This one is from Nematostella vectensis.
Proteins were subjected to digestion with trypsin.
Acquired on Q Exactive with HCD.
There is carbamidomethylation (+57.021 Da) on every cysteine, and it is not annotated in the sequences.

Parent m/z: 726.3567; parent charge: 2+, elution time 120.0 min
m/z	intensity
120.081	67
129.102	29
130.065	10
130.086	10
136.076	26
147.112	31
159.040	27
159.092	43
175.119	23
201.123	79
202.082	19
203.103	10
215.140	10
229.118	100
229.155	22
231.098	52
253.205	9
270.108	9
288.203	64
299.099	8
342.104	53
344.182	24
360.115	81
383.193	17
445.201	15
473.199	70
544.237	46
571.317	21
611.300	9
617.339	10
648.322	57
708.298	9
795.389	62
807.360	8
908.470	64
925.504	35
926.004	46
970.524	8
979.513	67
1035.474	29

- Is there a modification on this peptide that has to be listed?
  Yes. Present: carbamylation on the N-terminus.

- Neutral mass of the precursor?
  1450.699 Da, from (m/z − 1.00728) × 2.

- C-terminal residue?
  Lysine (K).

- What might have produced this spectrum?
  [Carbamyl]-DSNLALFGSDLEK
Confidence: 90%

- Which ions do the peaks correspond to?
    120.08 imm F
  129.10 y1-H2O+
  130.09 y1-NH3+
  147.11 y1+
  159.04 b1+
  201.12 internal-DL-CO
  202.08 internal-SN
  229.12 internal-DL
  342.10 b3-H2O+
  360.12 b3+
  445.20 a4+
  473.20 b4+
  544.24 b5+
  648.32 y6+
  795.39 y7+
  908.47 y8+
  979.51 y9+

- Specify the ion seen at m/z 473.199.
  The ion b4+ accounts for m/z 473.199: the first 4 residues (DSNL), charge 1+.

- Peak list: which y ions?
  y1, y6, y7, y8 and y9.

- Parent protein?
  Gelsolin-like domain-containing protein (NEMVEDRAFT_v1g98719, A7RZ87), residues 14 to 26; number of other genes with the same peptide: 1.